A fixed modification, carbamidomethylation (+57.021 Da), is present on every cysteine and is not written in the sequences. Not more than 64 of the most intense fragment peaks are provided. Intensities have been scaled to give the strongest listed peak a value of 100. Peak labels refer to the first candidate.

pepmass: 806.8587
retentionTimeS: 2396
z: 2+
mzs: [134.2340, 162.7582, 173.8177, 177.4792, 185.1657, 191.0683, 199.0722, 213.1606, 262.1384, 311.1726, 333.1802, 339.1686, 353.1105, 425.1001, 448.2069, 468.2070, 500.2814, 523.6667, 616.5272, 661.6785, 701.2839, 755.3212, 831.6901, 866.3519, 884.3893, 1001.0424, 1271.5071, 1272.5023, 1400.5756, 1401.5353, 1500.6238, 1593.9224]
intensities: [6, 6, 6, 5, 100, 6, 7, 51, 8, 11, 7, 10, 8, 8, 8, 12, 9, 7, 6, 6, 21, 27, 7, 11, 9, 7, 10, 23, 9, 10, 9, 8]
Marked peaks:
262.1384 y2+
333.1802 y3+
448.2069 y4+
755.3212 y7+
1271.5071 y12+
213.1606 b2+
866.3519 y8-NH3+
185.1657 a2+
Candidate sequences:
* IVEN(+0.98)GSEQGSYDADK (85%)
* something unlisted (15%)
Mass error: +7.9 ppm; Neutral mass: 1611.703 Da

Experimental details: Sample organism: Homo sapiens. The sample: method: Q Exactive, LC-MS/MS. Enzyme used for proteolysis: trypsin. MS2 fragmentation method: HCD.